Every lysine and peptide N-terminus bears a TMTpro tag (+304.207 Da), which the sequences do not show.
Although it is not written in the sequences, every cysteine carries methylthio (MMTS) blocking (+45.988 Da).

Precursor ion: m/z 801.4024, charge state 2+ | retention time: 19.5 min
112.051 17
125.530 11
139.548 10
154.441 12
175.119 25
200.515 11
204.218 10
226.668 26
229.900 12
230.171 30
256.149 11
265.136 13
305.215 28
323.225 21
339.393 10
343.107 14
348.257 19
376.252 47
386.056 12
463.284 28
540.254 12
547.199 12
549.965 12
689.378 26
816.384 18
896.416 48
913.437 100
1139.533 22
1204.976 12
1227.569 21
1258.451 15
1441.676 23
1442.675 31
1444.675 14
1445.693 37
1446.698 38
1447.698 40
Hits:
- ASPEPPGPESSSR, strong, 85%
- anything else, very weak, 15%
Modified residues: only the fixed ones
Precursor mass error: -7.2 ppm
Share of listed intensity explained: 43%
Protein: 182 kDa tankyrase-1-binding protein (TNKS1BP1, Q9C0C2)
Protein's organism: Homo sapiens
Observed mass: 1600.790 Da
Residues the ladder does not order: P3-E4, P6-S12
Fragment assignments: 175.119 -> y1 | 816.384 -> y8 | 913.437 -> y9 | 1139.533 -> y11 | 376.252 -> b1 | 463.284 -> b2 | 689.378 -> b4 | 896.416 -> y9-NH3 | 348.257 -> a1 | 305.215 -> whole tag

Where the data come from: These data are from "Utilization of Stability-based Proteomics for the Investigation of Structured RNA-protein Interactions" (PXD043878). The biological source of the sample is Homo sapiens. Sample conditions: strain: LNCaP; material: nuclear lysate. Digest: trypsin. Precursors were fragmented using HCD; instrument: Orbitrap Exploris 480.